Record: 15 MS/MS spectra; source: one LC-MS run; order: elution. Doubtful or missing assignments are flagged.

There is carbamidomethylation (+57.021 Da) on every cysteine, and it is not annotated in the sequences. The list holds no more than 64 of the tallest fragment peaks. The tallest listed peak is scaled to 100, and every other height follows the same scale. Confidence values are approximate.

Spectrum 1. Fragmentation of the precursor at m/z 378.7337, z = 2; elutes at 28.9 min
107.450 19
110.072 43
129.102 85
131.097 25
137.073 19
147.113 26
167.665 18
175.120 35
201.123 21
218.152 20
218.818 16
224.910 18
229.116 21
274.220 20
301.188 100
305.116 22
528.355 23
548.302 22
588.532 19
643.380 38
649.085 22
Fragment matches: 147.113 y1 +K, 301.188 y3 +PG, 528.355 y5 +VK, 643.380 y6 +D, 229.116 b2 +LD, 129.102 y1-H2O, 201.123 a2
Best hit: LDVKPGK (prob. 0.80)
Observed mass: 755.453 Da

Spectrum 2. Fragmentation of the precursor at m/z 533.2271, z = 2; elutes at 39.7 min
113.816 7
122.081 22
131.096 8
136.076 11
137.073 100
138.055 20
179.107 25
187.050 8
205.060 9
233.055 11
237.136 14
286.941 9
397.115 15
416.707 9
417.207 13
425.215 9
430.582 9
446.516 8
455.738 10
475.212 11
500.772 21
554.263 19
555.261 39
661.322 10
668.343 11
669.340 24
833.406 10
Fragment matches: no assignments
Best hit: no reliable match
Observed mass: 1064.440 Da

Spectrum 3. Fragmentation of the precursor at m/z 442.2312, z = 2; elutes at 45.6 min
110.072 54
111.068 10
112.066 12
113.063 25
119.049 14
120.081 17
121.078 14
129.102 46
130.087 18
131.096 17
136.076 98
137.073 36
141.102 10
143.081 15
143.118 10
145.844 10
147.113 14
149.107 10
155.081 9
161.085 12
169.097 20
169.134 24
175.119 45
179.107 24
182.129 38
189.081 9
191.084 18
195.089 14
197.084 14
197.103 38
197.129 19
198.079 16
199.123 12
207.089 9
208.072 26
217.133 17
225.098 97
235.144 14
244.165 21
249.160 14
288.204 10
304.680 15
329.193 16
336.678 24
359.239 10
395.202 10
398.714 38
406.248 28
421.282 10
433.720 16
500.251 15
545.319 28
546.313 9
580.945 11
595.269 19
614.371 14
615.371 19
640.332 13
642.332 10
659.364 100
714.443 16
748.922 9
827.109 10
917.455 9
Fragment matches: 175.119 y1 +R, 288.204 y2 +L, 359.239 y3 +A, 545.319 y4 +W, 659.364 y5 +N, 398.714 y6 2+ +H, 225.098 b2 +SH, 642.332 y5-NH3, 207.089 b2-H2O, 197.103 a2, 433.720 precursor-NH3 2+, 110.072 immonium H
Best hit: SHNWALR (prob. 0.98)
Precursor error: +2.0 ppm
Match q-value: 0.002
Source protein: Uncharacterized protein (LOC112285932, A0A2K1K6D3)
Position in protein: 879-885
Organism: Physcomitrium patens
Observed mass: 882.448 Da
Residues the ladder does not order: none

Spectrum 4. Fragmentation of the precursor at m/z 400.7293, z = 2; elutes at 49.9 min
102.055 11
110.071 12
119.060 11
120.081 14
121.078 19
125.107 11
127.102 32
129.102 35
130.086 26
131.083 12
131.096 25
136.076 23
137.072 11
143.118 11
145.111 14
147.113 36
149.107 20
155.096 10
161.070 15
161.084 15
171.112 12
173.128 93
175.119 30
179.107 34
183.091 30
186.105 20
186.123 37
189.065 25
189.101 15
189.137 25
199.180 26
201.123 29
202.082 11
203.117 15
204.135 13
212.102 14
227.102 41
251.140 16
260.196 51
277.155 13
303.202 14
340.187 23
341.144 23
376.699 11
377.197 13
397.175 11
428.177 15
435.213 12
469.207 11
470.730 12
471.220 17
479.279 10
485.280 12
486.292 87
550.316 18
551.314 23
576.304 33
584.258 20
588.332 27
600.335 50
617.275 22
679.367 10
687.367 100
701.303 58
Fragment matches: 147.113 y1 +K, 260.196 y2 +L, 486.292 y4 +PE, 600.335 y5 +N, 687.367 y6 +S, 201.123 b2 +LS, 129.102 y1-H2O, 130.086 y1-NH3, 173.128 a2, 340.187 int(PEL), 341.144 int(NPE), 428.177 int(SNPE), 102.055 immonium E
Best hit: LSNPELK (prob. 0.85)
Precursor error: +0.1 ppm
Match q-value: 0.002
Source protein: Rhodanese domain-containing protein (LOC112287651, A9SUK7)
Position in protein: 160-166
Organism: Physcomitrium patens
Observed mass: 799.444 Da
Residues the ladder does not order: P4-E5

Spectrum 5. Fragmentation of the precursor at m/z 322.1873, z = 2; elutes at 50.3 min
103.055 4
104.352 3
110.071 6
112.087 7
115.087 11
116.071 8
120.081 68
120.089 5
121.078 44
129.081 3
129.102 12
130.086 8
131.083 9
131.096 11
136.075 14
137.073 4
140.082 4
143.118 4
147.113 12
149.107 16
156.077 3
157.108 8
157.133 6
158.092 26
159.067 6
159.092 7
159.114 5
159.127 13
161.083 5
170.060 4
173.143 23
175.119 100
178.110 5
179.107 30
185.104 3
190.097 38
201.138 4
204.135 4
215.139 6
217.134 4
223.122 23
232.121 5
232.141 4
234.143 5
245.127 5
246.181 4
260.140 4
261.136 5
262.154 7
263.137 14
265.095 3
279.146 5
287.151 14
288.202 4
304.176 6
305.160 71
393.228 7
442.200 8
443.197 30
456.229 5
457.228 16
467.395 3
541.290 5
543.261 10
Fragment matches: no assignments
Best hit: no reliable match
Observed mass: 642.360 Da

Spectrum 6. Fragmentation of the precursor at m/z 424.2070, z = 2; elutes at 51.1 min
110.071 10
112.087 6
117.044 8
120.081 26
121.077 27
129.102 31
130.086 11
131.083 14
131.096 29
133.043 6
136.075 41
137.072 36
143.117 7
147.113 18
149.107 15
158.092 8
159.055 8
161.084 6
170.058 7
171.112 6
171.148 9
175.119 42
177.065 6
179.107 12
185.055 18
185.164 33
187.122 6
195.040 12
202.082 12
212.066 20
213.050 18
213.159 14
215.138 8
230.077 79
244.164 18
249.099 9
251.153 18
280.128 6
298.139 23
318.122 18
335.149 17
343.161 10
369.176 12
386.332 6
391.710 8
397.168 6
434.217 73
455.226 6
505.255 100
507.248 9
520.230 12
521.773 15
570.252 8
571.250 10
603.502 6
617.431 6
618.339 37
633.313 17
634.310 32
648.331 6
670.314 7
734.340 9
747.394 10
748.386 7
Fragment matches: 175.119 y1 +R, 335.149 y2 +C, 434.217 y3 +V, 505.255 y4 +A, 618.339 y5 +L, 230.077 b2 +DN, 343.161 b3 +L, 158.092 y1-NH3, 318.122 y2-NH3, 212.066 b2-H2O, 213.050 b2-NH3, 397.168 b4-NH3, 202.082 a2, 112.087 immonium R-NH3, 133.043 immonium C(cam)
Best hit: DNLAVCR (prob. 0.90)
Precursor error: -2.8 ppm
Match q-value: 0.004
Source protein: glycerophosphodiester phosphodiesterase (LOC112274734, A0A2K1L3B1)
Position in protein: 81-87
Organism: Physcomitrium patens
Observed mass: 846.399 Da
Residues the ladder does not order: D1-N2

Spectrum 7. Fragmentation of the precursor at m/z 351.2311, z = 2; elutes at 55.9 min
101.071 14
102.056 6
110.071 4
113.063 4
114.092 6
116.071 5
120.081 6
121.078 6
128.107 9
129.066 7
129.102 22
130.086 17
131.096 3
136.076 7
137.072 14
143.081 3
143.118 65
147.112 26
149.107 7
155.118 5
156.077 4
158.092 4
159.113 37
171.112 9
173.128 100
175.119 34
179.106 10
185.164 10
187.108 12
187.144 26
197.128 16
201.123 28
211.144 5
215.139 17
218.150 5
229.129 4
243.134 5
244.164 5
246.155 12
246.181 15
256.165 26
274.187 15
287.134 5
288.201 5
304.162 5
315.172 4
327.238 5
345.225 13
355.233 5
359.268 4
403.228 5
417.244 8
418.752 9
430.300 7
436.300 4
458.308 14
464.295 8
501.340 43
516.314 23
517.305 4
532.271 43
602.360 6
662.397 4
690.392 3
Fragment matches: 147.112 y1 +K, 246.181 y2 +V, 359.268 y3 +L, 430.300 y4 +A, 501.340 y5 +A, 201.123 b2 +TV, 129.102 y1-H2O, 130.086 y1-NH3, 173.128 a2, 244.164 a3, 256.165 int(AAL), 355.233 int(VAAL)
Best hit: TVAALVK (prob. 0.85)
Precursor error: -1.0 ppm
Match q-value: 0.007
Source protein: RuBisCO large subunit-binding protein subunit beta, chloroplastic (LOC112283596, A0A2K1KGF2)
Position in protein: 179-185
Organism: Physcomitrium patens
Observed mass: 700.448 Da
Residues the ladder does not order: T1-V2

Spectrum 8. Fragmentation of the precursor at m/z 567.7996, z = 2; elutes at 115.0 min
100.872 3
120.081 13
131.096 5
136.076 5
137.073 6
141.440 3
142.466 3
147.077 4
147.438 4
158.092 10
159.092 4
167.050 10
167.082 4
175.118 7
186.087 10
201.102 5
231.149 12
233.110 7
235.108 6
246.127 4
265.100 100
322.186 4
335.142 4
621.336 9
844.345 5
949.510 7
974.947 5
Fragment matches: 175.118 y1 +R, 322.186 y2 +F, 621.336 y5 +GIE, 949.510 y9, 186.087 b2 +NA, 158.092 a2, 120.081 immonium F
Best hit: NAGTGIGIEFR (prob. 0.85)
Precursor error: +1.5 ppm
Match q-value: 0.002
Source protein: FACT complex subunit (LOC112290461, A0A2K1JM53)
Position in protein: 361-371
Organism: Physcomitrium patens
Observed mass: 1133.585 Da
Residues the ladder does not order: N1-A2, G3-I6, G7-E9

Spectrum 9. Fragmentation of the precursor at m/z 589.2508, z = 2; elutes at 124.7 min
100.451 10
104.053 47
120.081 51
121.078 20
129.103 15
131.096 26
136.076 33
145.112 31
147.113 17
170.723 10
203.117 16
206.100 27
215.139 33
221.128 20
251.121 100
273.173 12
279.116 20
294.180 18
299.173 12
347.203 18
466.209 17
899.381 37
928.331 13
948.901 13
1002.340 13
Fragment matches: 147.113 y1 +K, 294.180 y2 +F, 899.381 y7, 279.116 b2 +MF, 129.103 y1-H2O, 251.121 a2, 104.053 immonium M, 120.081 immonium F
Best hit: MFMEDTEFK (prob. 0.70)
Observed mass: 1176.487 Da

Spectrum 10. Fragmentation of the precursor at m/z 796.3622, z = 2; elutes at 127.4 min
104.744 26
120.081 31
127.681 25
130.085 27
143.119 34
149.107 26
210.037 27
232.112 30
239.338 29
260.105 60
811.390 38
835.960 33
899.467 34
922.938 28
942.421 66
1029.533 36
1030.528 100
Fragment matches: 811.390 y7, 942.421 y8 +M, 260.105 b2 +VC, 130.085 y1-NH3, 232.112 a2
Best hit: VCYAGVMGSYVEEK (prob. 0.60)
Observed mass: 1590.710 Da

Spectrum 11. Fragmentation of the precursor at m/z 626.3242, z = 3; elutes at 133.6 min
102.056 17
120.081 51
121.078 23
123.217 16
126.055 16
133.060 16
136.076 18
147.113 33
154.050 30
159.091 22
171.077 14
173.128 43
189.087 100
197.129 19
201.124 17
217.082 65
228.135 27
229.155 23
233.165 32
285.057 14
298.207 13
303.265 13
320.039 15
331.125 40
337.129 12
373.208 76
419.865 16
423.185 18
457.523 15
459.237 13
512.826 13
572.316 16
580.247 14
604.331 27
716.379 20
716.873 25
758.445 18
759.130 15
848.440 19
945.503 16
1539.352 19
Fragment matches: no assignments
Best hit: unassigned
Observed mass: 1875.951 Da

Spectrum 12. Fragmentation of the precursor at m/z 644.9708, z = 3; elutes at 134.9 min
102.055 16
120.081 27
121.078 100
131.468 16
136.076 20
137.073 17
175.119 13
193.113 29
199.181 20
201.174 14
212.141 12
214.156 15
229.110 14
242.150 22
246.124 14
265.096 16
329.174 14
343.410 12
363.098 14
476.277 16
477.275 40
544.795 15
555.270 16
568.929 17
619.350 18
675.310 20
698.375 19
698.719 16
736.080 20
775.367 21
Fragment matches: no assignments
Best hit: no reliable match
Observed mass: 1931.891 Da

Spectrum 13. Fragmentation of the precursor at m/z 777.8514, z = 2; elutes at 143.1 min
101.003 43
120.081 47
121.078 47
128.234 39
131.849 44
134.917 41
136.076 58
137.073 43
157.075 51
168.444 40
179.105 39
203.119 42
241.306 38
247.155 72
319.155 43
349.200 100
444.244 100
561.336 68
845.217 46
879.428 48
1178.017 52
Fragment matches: no assignments
Best hit: no peptide assigned
Observed mass: 1553.688 Da

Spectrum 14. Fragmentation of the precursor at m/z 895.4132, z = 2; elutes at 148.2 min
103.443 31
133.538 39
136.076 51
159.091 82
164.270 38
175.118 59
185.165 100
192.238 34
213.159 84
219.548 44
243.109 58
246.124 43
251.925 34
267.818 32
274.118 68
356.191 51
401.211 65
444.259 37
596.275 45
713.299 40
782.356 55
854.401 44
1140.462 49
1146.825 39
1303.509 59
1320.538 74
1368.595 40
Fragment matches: no assignments
Best hit: unidentified
Observed mass: 1788.812 Da

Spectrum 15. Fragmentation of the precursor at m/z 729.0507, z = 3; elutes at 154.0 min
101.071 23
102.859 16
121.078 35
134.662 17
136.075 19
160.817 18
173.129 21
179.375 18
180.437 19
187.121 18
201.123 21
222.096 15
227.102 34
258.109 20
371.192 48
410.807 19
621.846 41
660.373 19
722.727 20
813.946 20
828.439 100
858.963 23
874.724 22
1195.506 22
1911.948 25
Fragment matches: no assignments
Best hit: unassigned
Observed mass: 2184.130 Da

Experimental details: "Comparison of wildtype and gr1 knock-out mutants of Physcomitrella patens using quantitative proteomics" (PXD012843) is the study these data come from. Biological source: Physcomitrium patens. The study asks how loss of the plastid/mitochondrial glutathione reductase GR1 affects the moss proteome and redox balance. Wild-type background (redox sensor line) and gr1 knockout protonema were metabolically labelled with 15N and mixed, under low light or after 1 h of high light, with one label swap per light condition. Conditions of this sample: material: protonema; treatment: high light; time: 1 h; mixed genotypes: wild type background (plastid roGFP2 sensor line) and gr1 knockout. The protease used was trypsin. MS instrument: Q Exactive | fragmentation: HCD.